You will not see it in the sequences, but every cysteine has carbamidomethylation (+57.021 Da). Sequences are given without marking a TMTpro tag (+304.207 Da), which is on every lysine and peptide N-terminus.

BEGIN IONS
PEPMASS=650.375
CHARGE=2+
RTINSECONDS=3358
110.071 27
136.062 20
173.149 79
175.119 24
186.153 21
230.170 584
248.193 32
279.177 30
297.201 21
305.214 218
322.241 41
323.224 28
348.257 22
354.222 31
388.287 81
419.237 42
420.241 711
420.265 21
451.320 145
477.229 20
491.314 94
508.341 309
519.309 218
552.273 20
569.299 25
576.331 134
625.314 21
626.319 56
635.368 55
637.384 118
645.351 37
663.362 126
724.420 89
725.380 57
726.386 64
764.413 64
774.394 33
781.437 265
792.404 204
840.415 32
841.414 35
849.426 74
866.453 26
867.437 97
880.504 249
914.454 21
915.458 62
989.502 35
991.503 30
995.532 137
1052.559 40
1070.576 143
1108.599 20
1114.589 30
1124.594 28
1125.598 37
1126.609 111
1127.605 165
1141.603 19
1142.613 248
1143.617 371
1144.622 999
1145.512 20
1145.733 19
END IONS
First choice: DVGSEGK (prob. 0.99)
Calculated monoisotopic mass: 1298.7327 Da
Matched intensity: 43%
Cleavages seen: 6 of 6
From protein: Unconventional myosin-XVIIIb (MYO18B, Q8IUG5)
Order taken from the database: none
Peaks accounted for:
ion	m/z
tag ion	305.214
b(1)	420.241
y(1)	451.320
a(2)	491.314
y(2)	508.341
b(2)	519.309
b(3)	576.331
a(4)	635.368
y(3)	637.384
b(4)-H2O	645.351
b(4)	663.362
y(4)	724.420
y(5)-NH3	764.413
b(5)-H2O	774.394
y(5)	781.437
b(5)	792.404
b(6)	849.426
y(6)	880.504

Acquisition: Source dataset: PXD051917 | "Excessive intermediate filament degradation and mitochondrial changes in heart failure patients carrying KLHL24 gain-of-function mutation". Sampled organism(s): Homo sapiens. The protease here was trypsin. Instrument and fragmentation method: Orbitrap Exploris 480, HCD.